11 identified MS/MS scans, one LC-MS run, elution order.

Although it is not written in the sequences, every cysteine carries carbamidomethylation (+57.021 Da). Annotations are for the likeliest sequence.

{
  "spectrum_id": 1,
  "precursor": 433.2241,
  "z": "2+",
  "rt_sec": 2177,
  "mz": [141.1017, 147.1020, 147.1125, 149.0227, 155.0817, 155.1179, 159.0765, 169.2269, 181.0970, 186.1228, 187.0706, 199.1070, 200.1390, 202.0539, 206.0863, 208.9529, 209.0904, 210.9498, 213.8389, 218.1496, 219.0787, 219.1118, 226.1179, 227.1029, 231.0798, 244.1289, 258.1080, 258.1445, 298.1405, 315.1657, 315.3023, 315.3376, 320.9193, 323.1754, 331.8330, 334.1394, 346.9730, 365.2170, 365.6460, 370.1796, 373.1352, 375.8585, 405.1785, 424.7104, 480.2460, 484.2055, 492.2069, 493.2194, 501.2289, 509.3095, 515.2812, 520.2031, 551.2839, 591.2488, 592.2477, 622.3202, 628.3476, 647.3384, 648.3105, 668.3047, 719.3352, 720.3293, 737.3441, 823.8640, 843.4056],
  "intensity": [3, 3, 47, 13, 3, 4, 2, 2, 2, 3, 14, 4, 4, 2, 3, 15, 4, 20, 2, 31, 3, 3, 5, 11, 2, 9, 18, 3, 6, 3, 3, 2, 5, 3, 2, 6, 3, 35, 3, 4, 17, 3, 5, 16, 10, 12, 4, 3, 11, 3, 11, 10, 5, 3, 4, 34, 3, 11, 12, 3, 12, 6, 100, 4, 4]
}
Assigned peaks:
ion	m/z
y7	737.3441
y1	147.1125
y3	365.2170
y6	622.3202
y2	218.1496
internal-DAA	258.1080
internal-DAAD	373.1352
p-NH3++	424.7104
internal-DA	187.0706
b7	719.3352
b5-NH3	484.2055
b2-NH3	227.1029
b5	501.2289
y4	480.2460
b2	244.1289
b3-NH3	298.1405
internal-ADF	334.1394
b2-H2O	226.1179
internal-AADF	405.1785
y5	551.2839
y2-H2O	200.1390
b3	315.1657
internal-FA	219.1118
internal-DA-CO	159.0765
Assignment: KDAADFAK [0.99]
Monoisotopic mass: 864.4341 Da | Backbone bonds with an ion: 7 of 7 | Organism: Bdellovibrio bacteriovorus

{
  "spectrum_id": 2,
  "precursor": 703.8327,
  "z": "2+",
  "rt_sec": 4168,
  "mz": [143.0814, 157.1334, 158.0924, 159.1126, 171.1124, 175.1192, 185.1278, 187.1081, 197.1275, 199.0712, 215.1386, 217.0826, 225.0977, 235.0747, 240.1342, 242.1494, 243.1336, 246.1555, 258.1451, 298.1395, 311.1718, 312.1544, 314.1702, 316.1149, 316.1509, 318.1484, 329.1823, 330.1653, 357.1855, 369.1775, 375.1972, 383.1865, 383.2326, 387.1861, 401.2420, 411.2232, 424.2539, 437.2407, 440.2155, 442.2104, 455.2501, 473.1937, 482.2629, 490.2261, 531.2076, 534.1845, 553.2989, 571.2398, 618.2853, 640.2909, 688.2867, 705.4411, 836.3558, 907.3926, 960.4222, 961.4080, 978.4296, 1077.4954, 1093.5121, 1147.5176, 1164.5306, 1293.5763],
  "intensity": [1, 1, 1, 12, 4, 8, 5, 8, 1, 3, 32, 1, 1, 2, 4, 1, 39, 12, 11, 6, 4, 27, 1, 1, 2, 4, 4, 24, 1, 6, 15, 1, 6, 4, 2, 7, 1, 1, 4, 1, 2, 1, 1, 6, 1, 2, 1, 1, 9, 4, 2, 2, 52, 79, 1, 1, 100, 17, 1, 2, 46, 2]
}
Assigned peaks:
ion	m/z
y9	978.4296
y8	907.3926
y7	836.3558
y11	1164.5306
b2	243.1336
a2	215.1386
b3-H2O	312.1544
b3	330.1653
y10	1077.4954
y3	375.1972
y2	246.1555
internal-SV-CO	159.1126
internal-SVA	258.1451
y5	618.2853
y1	175.1192
internal-SV	187.1081
b4-H2O	411.2232
internal-ESV-H2O	298.1395
y4	490.2261
internal-ESVA	387.1861
internal-SVAA	329.1823
internal-SVA-H2O	240.1342
internal-VA	171.1124
internal-ES-H2O	199.0712
y12	1293.5763
y6-NH3	688.2867
internal-ESV	316.1509
b5-H2O	482.2629
internal-VAA	242.1494
internal-ES	217.0826
y3-H2O	357.1855
internal-DEA	316.1149
y9-H2O	960.4222
y9-NH3	961.4080
y1-NH3	158.0924
internal-AA	143.0814
b6-H2O	553.2989
y4-NH3	473.1937
Assignment: LESVAAMSQDEAR [0.99]
Monoisotopic mass: 1405.6507 Da | Backbone bonds with an ion: 11 of 12 | Organism: Bdellovibrio bacteriovorus

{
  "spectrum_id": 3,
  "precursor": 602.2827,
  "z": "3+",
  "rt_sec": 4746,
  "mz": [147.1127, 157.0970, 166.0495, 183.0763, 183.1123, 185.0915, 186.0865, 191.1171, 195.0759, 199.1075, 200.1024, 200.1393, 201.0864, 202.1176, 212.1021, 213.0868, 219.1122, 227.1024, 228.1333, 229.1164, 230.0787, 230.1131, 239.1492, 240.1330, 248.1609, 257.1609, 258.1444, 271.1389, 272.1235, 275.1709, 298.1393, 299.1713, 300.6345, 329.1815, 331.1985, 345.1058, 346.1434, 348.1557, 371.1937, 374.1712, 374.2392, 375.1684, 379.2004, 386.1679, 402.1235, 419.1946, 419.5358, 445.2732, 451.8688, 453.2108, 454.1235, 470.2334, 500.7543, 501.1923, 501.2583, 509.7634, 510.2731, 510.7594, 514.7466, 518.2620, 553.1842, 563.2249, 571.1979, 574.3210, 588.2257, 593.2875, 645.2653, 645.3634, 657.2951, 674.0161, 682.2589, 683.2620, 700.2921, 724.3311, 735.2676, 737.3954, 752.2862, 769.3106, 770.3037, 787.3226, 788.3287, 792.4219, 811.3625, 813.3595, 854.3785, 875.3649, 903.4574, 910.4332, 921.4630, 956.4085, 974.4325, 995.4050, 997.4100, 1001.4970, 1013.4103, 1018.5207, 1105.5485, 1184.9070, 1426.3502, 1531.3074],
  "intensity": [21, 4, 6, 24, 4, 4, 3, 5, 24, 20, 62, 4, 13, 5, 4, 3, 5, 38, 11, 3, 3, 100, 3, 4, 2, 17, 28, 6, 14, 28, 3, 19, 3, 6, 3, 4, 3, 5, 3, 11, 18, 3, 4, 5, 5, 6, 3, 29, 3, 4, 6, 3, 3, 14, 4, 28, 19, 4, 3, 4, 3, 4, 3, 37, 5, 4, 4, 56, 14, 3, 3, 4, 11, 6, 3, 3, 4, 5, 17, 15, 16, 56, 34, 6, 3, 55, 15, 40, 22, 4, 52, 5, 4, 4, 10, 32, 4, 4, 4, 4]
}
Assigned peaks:
ion	m/z
b2	200.1024
y6	645.3634
y7	792.4219
internal-PE	227.1024
y5	574.3210
y9	1018.5207
y4	445.2732
y2-NH3	258.1444
y2	275.1709
y9++	509.7634
b2-NH3	183.0763
y8	921.4630
y1	147.1127
internal-PE-CO	199.1075
b3	299.1713
y3	374.2392
b8-NH3	770.3037
y2-H2O	257.1609
b8	787.3226
y8-H2O	903.4574
internal-AEA	272.1235
internal-AE	201.0864
internal-PEF	374.1712
b7	700.2921
internal-QV	228.1333
b10	1013.4103
internal-FAEA	419.1946
internal-VGN	271.1389
internal-GNDD	402.1235
b8-H2O	769.3106
internal-FA-CO	191.1171
b10-H2O	995.4050
internal-FA	219.1122
internal-VGND	386.1679
internal-EFA	348.1557
internal-SP	185.0915
y10	1105.5485
b7-NH3	683.2620
y9-NH3	1001.4970
internal-VG	157.0970
internal-NDD	345.1058
b5-NH3	453.2108
internal-QV-CO	200.1393
b5	470.2334
internal-AEAV	371.1937
y9-H2O++	500.7543
internal-ND	230.0787
Assignment: AQVGNDDSPEFAEAVQK [0.99]
Monoisotopic mass: 1803.8275 Da | Backbone bonds with an ion: 13 of 16 | Organism: Bdellovibrio bacteriovorus
Probable co-eluting peptide: TQVSMFDM(ox)TK (2+, m/z 602.27): b2 230.1131, y2 248.1609, b3 329.1815, y6 788.3287, y7 875.3649, y8 974.4325

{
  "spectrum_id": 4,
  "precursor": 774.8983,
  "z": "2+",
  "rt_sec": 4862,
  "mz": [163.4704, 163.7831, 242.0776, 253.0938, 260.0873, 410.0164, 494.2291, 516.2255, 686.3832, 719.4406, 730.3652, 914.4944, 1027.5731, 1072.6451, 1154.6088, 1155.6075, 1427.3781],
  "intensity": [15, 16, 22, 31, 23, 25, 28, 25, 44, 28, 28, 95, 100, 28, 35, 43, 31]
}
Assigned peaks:
ion	m/z
y10	1027.5731
y9	914.4944
y7	686.3832
b3	260.0873
b3-H2O	242.0776
Assignment: GSDYVIDLGPEAGKK [0.90]
Monoisotopic mass: 1547.7831 Da | Backbone bonds with an ion: 4 of 14

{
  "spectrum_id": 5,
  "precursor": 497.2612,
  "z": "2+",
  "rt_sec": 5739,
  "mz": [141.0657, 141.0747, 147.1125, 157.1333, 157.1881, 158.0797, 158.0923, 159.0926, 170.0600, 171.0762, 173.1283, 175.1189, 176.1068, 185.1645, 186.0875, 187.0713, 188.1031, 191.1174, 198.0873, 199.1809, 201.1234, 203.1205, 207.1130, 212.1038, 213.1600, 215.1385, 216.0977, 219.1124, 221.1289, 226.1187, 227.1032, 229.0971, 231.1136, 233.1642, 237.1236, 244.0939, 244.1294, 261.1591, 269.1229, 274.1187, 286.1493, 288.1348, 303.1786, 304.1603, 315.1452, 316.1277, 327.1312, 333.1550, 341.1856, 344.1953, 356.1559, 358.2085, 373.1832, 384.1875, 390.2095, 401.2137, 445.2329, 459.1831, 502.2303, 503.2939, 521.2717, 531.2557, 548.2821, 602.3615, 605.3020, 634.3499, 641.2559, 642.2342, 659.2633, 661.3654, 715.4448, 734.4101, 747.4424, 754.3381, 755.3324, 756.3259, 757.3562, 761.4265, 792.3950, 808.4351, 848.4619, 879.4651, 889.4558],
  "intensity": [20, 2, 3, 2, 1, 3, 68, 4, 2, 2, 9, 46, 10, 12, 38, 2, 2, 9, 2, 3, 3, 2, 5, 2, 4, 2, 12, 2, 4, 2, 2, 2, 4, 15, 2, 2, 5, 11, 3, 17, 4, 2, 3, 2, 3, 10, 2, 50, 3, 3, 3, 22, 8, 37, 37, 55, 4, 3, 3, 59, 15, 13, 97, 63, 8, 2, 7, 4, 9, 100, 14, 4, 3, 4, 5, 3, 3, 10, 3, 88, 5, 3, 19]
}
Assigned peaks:
ion	m/z
y5	661.3654
y4	548.2821
y6	808.4351
a2	158.0923
y3	401.2137
b3	333.1550
y1	175.1189
b2	186.0875
y3-NH3	384.1875
internal-FI-CO	233.1642
y4-NH3	531.2557
internal-FI	261.1591
b3-NH3	316.1277
internal-AF-CO	191.1174
y2-H2O	286.1493
y7	879.4651
b3-H2O	315.1452
internal-PE	227.1032
internal-AF	219.1124
y2	304.1603
Assignment: NAFIFPER [0.99]
Monoisotopic mass: 992.5080 Da | Backbone bonds with an ion: 7 of 7

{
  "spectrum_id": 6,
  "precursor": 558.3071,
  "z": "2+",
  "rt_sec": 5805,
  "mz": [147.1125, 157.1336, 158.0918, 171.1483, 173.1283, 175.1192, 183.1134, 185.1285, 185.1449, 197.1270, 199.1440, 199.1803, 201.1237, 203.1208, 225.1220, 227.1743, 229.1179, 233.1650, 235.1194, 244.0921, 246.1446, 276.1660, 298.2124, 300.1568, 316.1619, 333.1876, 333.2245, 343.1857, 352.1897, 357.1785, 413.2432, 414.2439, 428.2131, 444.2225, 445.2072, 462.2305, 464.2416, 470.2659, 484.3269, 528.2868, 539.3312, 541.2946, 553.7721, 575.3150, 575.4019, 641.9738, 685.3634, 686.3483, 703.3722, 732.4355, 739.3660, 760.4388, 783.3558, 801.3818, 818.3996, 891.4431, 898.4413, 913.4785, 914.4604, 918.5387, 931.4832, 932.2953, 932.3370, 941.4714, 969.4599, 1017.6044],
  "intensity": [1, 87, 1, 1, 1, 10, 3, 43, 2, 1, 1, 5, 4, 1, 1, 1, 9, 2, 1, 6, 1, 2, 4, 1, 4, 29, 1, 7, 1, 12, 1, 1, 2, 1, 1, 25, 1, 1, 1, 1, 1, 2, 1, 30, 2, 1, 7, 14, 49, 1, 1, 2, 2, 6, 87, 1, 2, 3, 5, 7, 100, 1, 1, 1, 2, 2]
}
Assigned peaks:
ion	m/z
y8	931.4832
y7	818.3996
a2	157.1336
y6	703.3722
b2	185.1285
y5	575.3150
y3	333.1876
y4	462.2305
y6-NH3	686.3483
internal-LDQ	357.1785
y1	175.1192
internal-LD	229.1179
y6-H2O	685.3634
y6-H2O++	343.1857
internal-DQ	244.0921
y8-NH3	914.4604
internal-IL-CO	199.1803
internal-LD-CO	201.1237
y3-NH3	316.1619
b3	298.2124
y8-H2O	913.4785
internal-QLEG	428.2131
y2	276.1660
b5	541.2946
y6++	352.1897
y4-H2O	444.2225
internal-LEG	300.1568
y4-NH3	445.2072
y1-NH3	158.0918
internal-IL	227.1743
b4	413.2432
Assignment: AILDQLEGTR [0.99]
Monoisotopic mass: 1114.5982 Da | Backbone bonds with an ion: 8 of 9 | Organism: Bdellovibrio bacteriovorus

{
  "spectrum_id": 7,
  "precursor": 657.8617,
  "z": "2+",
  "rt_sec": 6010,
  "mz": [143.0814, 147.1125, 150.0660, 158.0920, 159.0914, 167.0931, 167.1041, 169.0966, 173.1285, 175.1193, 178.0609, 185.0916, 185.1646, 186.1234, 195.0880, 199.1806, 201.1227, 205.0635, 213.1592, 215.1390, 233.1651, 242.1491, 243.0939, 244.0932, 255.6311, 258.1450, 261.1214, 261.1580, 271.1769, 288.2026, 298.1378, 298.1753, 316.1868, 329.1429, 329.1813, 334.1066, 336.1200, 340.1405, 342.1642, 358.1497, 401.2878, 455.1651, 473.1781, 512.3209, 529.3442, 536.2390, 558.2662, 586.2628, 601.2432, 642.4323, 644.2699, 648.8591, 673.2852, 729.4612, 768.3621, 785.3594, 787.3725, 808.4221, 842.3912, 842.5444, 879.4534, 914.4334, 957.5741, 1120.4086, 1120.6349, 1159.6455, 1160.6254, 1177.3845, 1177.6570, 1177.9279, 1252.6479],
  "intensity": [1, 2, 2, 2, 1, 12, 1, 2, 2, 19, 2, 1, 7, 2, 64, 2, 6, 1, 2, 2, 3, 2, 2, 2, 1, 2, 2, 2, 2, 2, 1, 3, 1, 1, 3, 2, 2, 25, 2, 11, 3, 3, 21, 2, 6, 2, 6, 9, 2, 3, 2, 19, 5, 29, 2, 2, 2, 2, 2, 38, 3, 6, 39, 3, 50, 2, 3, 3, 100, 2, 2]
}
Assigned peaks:
ion	m/z
y10	1177.6570
b2	195.0880
y9	1120.6349
y8	957.5741
y7	842.5444
y6	729.4612
b3-H2O	340.1405
b4	473.1781
p-H2O++	648.8591
y1	175.1193
a2	167.0931
b3	358.1497
b5	586.2628
internal-IS	201.1227
y4	529.3442
a5	558.2662
b8	914.4334
b6	673.2852
internal-SIQ	329.1813
y3	401.2878
y5	642.4323
y10-NH3	1160.6254
b4-H2O	455.1651
y10-H2O	1159.6455
y2	288.2026
y2-NH3	271.1769
internal-GYD	336.1200
internal-IQ	242.1491
y4-NH3	512.3209
b7-H2O	768.3621
internal-IS-CO	173.1285
y1-NH3	158.0920
Assignment: HGYDISIQILR [0.99]
Monoisotopic mass: 1313.7092 Da | Backbone bonds with an ion: 10 of 10 | Organism: Bdellovibrio bacteriovorus

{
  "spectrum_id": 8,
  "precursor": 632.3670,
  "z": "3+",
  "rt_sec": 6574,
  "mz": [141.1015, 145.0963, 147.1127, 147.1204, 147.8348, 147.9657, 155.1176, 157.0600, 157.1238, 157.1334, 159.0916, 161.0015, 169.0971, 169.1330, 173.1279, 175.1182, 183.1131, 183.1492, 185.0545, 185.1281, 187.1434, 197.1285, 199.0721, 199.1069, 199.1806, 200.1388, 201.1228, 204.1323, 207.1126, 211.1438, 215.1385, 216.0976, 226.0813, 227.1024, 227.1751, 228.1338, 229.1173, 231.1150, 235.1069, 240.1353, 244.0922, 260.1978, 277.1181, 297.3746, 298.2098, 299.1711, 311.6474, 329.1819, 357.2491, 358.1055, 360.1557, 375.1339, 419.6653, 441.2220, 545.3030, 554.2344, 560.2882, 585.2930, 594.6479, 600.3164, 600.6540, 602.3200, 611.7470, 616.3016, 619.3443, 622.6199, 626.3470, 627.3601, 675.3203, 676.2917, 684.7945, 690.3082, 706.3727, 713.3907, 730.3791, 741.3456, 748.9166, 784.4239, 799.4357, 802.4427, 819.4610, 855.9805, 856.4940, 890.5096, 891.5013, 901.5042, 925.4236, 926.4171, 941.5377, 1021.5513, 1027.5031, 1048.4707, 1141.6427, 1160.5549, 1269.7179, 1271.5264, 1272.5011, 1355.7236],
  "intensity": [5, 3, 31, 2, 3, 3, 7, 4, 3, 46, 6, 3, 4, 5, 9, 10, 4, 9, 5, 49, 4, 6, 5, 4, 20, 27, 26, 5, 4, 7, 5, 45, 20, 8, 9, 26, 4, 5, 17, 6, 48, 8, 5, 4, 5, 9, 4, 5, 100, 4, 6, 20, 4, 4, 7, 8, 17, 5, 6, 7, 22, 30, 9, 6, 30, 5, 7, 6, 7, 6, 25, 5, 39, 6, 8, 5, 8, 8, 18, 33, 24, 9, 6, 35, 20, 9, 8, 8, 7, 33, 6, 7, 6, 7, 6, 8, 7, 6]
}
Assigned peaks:
ion	m/z
y3	357.2491
b2	185.1281
a2	157.1334
y1	147.1127
y16++	891.5013
y14++	799.4357
y15++	855.9805
y2	260.1978
y13++	748.9166
y11-H2O++	626.3470
y8	941.5377
y11	1269.7179
internal-LTN	329.1819
b3	298.2098
Assignment: LALTNLEAKEENLVPLK [0.99]
Monoisotopic mass: 1894.0775 Da | Backbone bonds with an ion: 9 of 16

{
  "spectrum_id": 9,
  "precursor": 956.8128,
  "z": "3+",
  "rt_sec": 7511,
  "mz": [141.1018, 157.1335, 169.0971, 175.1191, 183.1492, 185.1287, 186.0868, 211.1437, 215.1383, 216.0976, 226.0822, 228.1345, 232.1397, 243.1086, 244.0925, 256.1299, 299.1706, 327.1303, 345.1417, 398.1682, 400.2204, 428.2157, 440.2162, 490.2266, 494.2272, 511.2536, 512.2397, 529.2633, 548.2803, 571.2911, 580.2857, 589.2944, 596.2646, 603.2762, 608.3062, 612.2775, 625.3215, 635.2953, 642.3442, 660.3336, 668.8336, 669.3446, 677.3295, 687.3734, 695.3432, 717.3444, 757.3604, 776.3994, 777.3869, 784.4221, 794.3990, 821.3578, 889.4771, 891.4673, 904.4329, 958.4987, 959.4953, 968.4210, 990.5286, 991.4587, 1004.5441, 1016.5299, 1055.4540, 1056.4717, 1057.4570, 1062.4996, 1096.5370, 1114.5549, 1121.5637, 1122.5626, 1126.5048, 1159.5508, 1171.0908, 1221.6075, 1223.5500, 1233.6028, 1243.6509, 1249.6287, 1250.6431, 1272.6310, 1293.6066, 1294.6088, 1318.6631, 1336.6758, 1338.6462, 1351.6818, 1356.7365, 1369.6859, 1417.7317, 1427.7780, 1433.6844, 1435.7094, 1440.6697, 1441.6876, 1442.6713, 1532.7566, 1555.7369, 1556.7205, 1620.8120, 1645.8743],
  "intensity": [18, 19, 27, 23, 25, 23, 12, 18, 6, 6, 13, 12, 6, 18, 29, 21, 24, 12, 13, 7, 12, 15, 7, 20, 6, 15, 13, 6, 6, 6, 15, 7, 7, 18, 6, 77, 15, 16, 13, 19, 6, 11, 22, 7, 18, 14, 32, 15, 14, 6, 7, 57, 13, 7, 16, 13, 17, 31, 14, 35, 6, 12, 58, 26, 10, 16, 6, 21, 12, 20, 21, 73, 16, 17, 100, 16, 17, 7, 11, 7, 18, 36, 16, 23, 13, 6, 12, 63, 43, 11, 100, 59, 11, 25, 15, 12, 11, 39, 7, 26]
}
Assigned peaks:
ion	m/z
y13	1433.6844
y11	1223.5500
y11++	612.2775
y11-CH4SO	1159.5508
y13-CH4SO	1369.6859
y9	1055.4540
y7	821.3578
b13-H2O	1417.7317
y18-NH3++	991.4587
y7-CH4SO	757.3604
y8	968.4210
internal-NE	244.0925
internal-PA	169.0971
b15	1645.8743
internal-PL-CO	183.1492
b3	299.1706
b12	1336.6758
b2	185.1287
y1	175.1191
internal-PAS	256.1299
y10	1126.5048
b12-NH3++	660.3336
a2	157.1335
internal-PL	211.1437
internal-PA-CO	141.1018
y11-H2O++	603.2762
y10-CH4SO	1062.4996
y8-CH4SO	904.4329
y5	635.2953
b12-H2O	1318.6631
b5-H2O	511.2536
b11++	625.3215
b4	428.2157
y13++	717.3444
internal-NET	345.1417
internal-NE-H2O	226.0822
b5-NH3	512.2397
b25-H2O++	1338.6462
b6	642.3442
a4	400.2204
internal-AN	186.0868
internal-NET-H2O	327.1303
y14	1532.7566
y12-CH4SO	1272.6310
b11	1249.6287
b5	529.2633
y5-CH4SO	571.2911
internal-TL	215.1383
b12++	668.8336
internal-NE-CO	216.0976
Assignment: LANETLVEELHSVPLPASFGENM(ox)QAR [0.99]
Monoisotopic mass: 2867.4124 Da | Backbone bonds with an ion: 15 of 25 | Organism: Bdellovibrio bacteriovorus
Probable co-eluting peptide: GANLDFGDYGLQAVEEGR (2+, m/z 955.95): y2 232.1397, b3 243.1086, y4 490.2266, y5 589.2944, y9 958.4987, y10 1121.5637, y12 1293.6066, y13 1440.6697

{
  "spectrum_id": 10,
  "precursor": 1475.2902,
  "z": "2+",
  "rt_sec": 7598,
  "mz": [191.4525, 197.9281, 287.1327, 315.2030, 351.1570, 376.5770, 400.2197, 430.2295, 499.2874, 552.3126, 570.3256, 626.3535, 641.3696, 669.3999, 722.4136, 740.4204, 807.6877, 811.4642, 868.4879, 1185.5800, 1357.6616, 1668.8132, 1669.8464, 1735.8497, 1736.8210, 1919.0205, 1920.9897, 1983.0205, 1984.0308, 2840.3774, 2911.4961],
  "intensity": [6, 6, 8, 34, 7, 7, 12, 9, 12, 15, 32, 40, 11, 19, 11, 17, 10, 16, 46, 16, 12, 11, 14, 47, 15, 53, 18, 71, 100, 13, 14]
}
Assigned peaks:
ion	m/z
y20 isotope	1984.0308
y20	1983.0205
y20-CH4SO	1919.0205
b10	868.4879
y6	626.3535
y3	315.2030
b6	570.3256
b7	669.3999
b8	740.4204
b9	811.4642
y12	1185.5800
b6-H2O	552.3126
y17-NH3	1669.8464
internal-SAQL	400.2197
b8-H2O	722.4136
y4	430.2295
internal-SAQ	287.1327
Assignment: AVSAQLVAAGVPAQTVTSIGM(ox)GALNPVDPAK [0.90]
Monoisotopic mass: 2948.5641 Da | Backbone bonds with an ion: 10 of 30 | Organism: Bdellovibrio bacteriovorus

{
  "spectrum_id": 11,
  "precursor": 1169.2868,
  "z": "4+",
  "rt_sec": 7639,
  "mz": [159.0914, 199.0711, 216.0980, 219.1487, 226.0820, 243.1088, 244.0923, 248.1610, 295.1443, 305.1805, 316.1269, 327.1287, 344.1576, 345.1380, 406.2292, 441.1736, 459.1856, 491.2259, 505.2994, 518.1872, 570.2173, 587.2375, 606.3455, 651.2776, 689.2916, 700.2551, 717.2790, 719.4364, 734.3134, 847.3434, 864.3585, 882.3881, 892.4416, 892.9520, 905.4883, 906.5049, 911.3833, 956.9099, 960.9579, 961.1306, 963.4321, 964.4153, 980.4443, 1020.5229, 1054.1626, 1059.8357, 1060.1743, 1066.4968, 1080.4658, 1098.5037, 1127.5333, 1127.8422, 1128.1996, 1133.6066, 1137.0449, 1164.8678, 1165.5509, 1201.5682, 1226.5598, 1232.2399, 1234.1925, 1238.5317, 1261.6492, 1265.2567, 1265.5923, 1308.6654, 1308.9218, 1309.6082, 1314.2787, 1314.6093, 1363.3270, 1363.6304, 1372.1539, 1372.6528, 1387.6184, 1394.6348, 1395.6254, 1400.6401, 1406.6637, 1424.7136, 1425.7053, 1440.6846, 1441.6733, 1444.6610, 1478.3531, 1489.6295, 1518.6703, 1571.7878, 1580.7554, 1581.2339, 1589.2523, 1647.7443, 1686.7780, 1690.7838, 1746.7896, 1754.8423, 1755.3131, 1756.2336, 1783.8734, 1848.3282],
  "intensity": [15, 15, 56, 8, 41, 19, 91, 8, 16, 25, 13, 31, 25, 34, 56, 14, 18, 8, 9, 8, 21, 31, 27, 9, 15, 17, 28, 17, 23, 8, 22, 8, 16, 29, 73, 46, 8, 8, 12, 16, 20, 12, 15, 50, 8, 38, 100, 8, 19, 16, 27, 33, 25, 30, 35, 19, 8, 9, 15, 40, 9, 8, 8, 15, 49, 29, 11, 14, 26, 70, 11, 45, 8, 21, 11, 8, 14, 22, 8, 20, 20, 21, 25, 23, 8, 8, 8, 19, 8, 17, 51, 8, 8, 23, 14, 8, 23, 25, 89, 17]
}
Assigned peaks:
ion	m/z
y28+++ isotope	1060.1743
b2	244.0923
y16	1783.8734
y9	905.4883
y34+++ isotope	1314.6093
y4	406.2292
a2	216.0980
y28++	1589.2523
y10	1020.5229
y33+++ isotope	1265.5923
y24-NH3++	1363.6304
b2-H2O	226.0820
y32+++	1232.2399
y28+++	1059.8357
b3	345.1380
b5	587.2375
b3-H2O	327.1287
y11	1133.6066
b6-NH3	717.2790
y20-H2O++	1127.5333
y6	606.3455
y34+++	1314.2787
internal-TNQ	344.1576
y3	305.1805
b6	734.3134
b7-NH3	864.3585
y25++	1440.6846
y24++ isotope	1372.6528
b5-NH3	570.2173
y13 isotope	1425.7053
b8-NH3	963.4321
y13	1424.7136
y14	1571.7878
internal-NQ	243.1088
b4	459.1856
y7	719.4364
y16++	892.4416
internal-FF	295.1443
b8	980.4443
y33+++	1265.2567
imm. W	159.0914
b4-H2O	441.1736
internal-WE	316.1269
b24+++	964.4153
y17++	960.9579
y35+++	1363.3270
internal-PDFYQ	651.2776
y5	505.2994
y24++	1372.1539
y28-NH3++	1580.7554
y12	1261.6492
internal-WESD	518.1872
internal-TNQF	491.2259
y2	248.1610
Assignment: NETNQFFVWESDPAEHQTLEYSTHPDFYQIDGELTVTGTK [0.99]
Monoisotopic mass: 4673.1147 Da | Backbone bonds with an ion: 24 of 39 | Organism: Bdellovibrio bacteriovorus

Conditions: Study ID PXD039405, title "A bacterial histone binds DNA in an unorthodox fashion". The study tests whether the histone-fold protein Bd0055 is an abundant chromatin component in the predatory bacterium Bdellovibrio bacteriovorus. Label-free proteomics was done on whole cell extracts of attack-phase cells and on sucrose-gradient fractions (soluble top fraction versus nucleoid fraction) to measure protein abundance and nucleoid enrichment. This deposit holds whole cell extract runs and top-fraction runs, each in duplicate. Recorded for this sample: organism: Bdellovibrio bacteriovorus; material: cells; extract: whole cell extract; method: Q Exactive, HCD, 120 min gradient. Proteins were digested with trypsin. MS/MS fragmentation: HCD.